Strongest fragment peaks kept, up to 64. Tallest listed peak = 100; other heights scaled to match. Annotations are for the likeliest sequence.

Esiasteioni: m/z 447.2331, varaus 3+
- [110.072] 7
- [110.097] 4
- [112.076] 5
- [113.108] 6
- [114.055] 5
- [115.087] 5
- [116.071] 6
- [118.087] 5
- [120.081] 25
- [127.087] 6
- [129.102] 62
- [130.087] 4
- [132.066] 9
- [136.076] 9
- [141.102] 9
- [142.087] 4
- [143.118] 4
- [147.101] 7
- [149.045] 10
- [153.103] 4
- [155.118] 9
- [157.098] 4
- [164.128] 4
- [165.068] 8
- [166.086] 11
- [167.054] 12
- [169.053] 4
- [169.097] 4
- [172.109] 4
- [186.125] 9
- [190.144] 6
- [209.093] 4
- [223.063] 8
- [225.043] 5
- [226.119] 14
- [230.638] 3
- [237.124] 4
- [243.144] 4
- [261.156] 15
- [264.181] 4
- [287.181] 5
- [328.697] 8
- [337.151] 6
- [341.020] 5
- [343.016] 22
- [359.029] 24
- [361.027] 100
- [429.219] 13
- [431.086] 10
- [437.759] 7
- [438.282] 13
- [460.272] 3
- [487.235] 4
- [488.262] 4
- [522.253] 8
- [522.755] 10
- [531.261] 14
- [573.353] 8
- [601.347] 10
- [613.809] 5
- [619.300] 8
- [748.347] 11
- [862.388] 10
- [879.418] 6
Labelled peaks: Imm-F = 120.081; Imm-Y = 136.076; y1 = 166.086; y2 = 237.124; b4 = 438.282; y8++ = 487.235; a5 = 573.353; b5 = 601.347; y10++ = 613.809
Suggested sequence: LPRAYMENKAF, probability 0.90
Calculated mass: 1338.6754 Da
Intensity explained: 14%
Protein match: G-protein coupled receptor family C group 5 member B (GPRC5B, Q9NZH0)
Protein positions: 326-336
Species: Homo sapiens
Neutral mass: 1338.677 Da
Order taken from the database: P2-R3, M6-K9

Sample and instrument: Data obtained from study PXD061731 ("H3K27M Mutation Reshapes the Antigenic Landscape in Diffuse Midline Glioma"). The material is from Homo sapiens. The study asks how the H3K27M histone mutation shapes HLA class I peptide presentation in paediatric diffuse midline glioma. Patient-derived H3K27M-mutant cell lines and isogenic lines with the mutant allele knocked out were profiled by immunopeptidomics, basal and after IFN-gamma stimulation. This subset holds the untreated BT245 parental and knockout samples, each as two acetonitrile fraction pools. Cell pellets lysed in CHAPS buffer; HLA-I complexes immunoprecipitated with W6/32 on magnetic protein A beads; acid elution, C18 cleanup, stepwise acetonitrile fractions pooled into three pools; nanoLC C18 90-min gradient, Orbitrap Exploris 480 DDA, HCD. Experimental condition: strain: BT245; material: cells; genotype: H3K27M knockout (mutant H3F3A allele disrupted); health: diffuse midline glioma, H3K27-altered; treatment: untreated; medium: tumour stem medium; extract: HLA class I immunoprecipitation (W6/32). Digestion protocol: none (no protease). Fragment spectra were generated by HCD and measured on Orbitrap Exploris 480.